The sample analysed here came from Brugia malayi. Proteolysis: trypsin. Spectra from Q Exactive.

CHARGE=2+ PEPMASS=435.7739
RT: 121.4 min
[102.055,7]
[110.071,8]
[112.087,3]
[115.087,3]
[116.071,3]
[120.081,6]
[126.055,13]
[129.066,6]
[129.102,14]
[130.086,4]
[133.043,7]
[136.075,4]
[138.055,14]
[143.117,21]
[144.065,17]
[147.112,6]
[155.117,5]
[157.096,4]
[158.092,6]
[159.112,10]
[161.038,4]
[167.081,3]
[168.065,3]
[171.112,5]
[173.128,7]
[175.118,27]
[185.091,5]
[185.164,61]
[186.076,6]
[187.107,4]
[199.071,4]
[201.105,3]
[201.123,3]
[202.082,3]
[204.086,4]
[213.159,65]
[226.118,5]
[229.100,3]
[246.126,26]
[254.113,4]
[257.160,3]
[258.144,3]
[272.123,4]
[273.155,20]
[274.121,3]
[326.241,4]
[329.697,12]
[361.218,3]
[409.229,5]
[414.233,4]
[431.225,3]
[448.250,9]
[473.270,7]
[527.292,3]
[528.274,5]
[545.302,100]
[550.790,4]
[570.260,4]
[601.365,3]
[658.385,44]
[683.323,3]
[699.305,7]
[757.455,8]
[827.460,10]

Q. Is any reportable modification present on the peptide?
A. None.

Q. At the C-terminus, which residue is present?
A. R, arginine.

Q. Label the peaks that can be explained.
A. 175.12 [y_1 +R]; 361.22 [y_3 +SV]; 448.25 [y_4 +S]; 545.30 [y_5 +P]; 273.16 [y_5^2]; 658.39 [y_6 +I]; 329.70 [y_6^2]; 757.46 [y_7 +V]; 213.16 [b_2 +IV]; 326.24 [b_3 +I]; 158.09 [y_1-NH3]; 257.16 [y_2-NH3]; 431.23 [y_4-NH3]; 527.29 [y_5-H2O]; 528.27 [y_5-NH3]; 185.16 [a_2]; 157.10 [internal PS-CO]; 159.11 [internal SV-CO]; 167.08 [internal PS-H2O]; 185.09 [internal PS]; 187.11 [internal SV]; 254.11 [internal PSS-H2O]; 272.12 [internal PSS]; 112.09 [imm(R-NH3)]

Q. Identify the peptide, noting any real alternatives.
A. IVIPSSVR, secure, 99%